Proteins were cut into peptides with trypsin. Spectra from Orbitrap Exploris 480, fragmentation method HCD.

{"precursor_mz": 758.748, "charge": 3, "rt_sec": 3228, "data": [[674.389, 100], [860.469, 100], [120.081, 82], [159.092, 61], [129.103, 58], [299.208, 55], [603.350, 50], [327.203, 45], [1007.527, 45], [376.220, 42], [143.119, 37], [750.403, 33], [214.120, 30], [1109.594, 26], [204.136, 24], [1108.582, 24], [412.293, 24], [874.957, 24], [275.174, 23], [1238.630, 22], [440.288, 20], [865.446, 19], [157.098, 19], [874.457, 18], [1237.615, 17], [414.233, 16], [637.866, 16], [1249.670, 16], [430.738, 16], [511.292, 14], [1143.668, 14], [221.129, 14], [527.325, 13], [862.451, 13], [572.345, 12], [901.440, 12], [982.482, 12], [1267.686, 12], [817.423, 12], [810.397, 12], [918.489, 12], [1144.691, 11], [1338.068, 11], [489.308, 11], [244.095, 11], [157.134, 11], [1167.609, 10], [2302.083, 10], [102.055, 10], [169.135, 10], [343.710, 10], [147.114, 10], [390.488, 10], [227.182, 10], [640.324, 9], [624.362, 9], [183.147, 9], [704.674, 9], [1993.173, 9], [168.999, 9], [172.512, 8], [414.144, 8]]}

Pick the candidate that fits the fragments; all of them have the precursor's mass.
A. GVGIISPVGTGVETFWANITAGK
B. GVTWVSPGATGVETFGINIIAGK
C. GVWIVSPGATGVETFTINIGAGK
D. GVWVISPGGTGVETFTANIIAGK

GVGIISPVGTGVETFWANITAGK, option A. Compare the matched b and y ions: 20 for A, 4 for B, 6 for C and 5 for D.

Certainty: 99%
Annotated peaks: 102.055: immonium E, 120.081: immonium F, 129.103: a2, 147.114: y1, 157.098: b2, 159.092: immonium W, 204.136: y2, 214.120: b3, 275.174: y3, 299.208: a4, 327.203: b4, 376.220: y4, 412.293: a5, 430.738: y8^2, 440.288: b5, 489.308: y5, 511.292: int PVGTGV, 527.325: b6, 603.350: y6, 624.362: b7, 674.389: y7, 817.423: y16-17^2, 860.469: y8, 865.446: y17-18^2, 874.457: y17^2, 874.957: y17^2 isotope, 1007.527: y9, 1108.582: y10, 1109.594: y10 isotope, 1237.615: y11, 1249.670: b14-18, 1267.686: b14